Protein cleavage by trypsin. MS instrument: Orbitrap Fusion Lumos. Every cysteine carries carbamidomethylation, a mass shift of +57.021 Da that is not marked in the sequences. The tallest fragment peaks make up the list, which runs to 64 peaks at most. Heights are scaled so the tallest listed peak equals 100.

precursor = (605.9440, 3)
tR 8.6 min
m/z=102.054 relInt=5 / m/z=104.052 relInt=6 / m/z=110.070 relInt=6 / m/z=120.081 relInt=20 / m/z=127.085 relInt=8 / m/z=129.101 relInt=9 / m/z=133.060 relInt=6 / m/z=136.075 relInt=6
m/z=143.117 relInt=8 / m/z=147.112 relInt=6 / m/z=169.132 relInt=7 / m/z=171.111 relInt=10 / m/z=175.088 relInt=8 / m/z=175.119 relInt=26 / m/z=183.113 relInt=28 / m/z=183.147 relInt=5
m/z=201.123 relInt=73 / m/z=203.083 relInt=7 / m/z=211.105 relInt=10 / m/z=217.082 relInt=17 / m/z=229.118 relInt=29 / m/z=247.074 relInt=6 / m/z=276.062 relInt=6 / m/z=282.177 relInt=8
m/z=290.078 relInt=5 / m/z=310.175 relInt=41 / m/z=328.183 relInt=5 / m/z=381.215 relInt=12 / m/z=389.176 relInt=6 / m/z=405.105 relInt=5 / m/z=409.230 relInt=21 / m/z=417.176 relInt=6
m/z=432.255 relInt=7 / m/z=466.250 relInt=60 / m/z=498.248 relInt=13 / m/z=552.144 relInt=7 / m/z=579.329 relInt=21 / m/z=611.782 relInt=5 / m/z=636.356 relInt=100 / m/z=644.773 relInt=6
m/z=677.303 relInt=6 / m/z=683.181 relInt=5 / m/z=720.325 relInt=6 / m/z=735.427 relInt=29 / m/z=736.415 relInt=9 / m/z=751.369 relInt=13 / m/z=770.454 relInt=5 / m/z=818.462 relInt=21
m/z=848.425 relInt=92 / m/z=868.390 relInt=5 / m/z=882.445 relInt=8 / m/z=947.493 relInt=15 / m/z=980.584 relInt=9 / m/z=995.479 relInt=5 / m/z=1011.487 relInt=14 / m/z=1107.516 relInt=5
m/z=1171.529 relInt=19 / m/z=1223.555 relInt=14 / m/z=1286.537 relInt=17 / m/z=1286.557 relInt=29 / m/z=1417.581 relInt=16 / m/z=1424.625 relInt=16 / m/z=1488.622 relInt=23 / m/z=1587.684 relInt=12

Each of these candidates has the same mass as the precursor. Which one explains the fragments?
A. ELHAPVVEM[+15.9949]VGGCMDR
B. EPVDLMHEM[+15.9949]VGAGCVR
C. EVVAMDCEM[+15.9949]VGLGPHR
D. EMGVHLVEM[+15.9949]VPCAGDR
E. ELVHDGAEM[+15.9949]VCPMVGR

Best fit: C
Ion types: b and y; matched: 1 for A, 1 for B, 15 for C, 2 for D and 2 for E.

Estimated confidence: secure
Peak assignments: 102.054 -> a_1; 104.052 -> immonium M; 110.070 -> immonium H; 143.117 -> VA-CO internal; 171.111 -> VA internal; 175.088 -> AM-CO internal; 175.119 -> y_1; 201.123 -> a_2; 203.083 -> AM internal; 211.105 -> b_2-H2O; 229.118 -> b_2; 247.074 -> MD internal; 276.062 -> DC internal; 290.078 -> CE internal; 310.175 -> b_3-H2O; 328.183 -> b_3; 381.215 -> b_4-H2O; 405.105 -> DCE internal; 409.230 -> y_3; 417.176 -> VAMD internal; 466.250 -> y_4; 552.144 -> DCEM[+15.9949] internal; 579.329 -> y_5; 636.356 -> y_6; 735.427 -> y_7; 818.462 -> y_8-CH4SO; 882.445 -> y_8; 1011.487 -> y_9; 1171.529 -> y_10; 1286.557 -> y_11; 1417.581 -> y_12; 1424.625 -> y_13-CH4SO; 1488.622 -> y_13; 1587.684 -> y_14